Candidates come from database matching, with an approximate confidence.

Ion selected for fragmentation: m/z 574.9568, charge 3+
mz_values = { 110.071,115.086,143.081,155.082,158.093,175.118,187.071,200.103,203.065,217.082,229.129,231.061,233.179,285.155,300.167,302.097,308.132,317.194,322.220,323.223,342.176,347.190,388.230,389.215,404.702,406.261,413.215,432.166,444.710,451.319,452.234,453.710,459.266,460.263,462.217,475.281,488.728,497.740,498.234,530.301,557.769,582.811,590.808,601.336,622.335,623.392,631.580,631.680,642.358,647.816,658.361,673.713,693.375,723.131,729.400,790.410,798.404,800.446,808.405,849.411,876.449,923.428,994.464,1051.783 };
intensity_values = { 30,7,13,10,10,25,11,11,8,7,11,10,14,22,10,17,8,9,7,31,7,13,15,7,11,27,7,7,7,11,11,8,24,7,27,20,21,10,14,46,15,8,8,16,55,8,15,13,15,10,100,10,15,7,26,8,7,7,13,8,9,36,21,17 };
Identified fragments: y1 = 175.118; y3 = 317.194; y4 = 388.230; y5 = 459.266; y6 = 530.301; y7 = 601.336; y8 = 658.361; y9 = 729.400; y10 = 800.446; b1 = 406.261; b3 = 622.335; b4 = 693.375; b5 = 808.405; b6 = 923.428; b7 = 994.464; y1-NH3 = 158.093; y2-NH3 = 229.129; y3-NH3 = 300.167; b2-H2O = 475.281; int(AA-CO) = 115.086; int(AA) = 143.081; int(AD) = 187.071; int(AAG) = 200.103; int(DD-CO) = 203.065; int(SE) = 217.082; int(DD) = 231.061; int(AAAA) = 285.155; int(ADD) = 302.097
Candidate: [TMTpro]-TSEADDAAGAAAAAAR
Reliability: 0.99
PTMs: a TMTpro tag on the N-terminus | Monoisotopic mass: 1721.8505 Da | Mass error: -1.1 ppm | Intensity explained: 58% | Bond coverage: 13 of 15 | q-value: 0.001 | Source protein: Junction-mediating and -regulatory protein (JMY, Q8N9B5) | Protein positions: 154-169 | Organism: Homo sapiens | Neutral mass: 1721.849 Da | Residues whose order the peaks leave open: S2-E3

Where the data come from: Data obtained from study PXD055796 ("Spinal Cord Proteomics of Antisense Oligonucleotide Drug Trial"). Derived from Homo sapiens. Sample details: run type: fraction series; material: spinal cord tissue; extract: high-pH reversed-phase peptide fraction; fraction: 24. Digested with trypsin. MS2 spectra: HCD, acquired on Orbitrap Astral.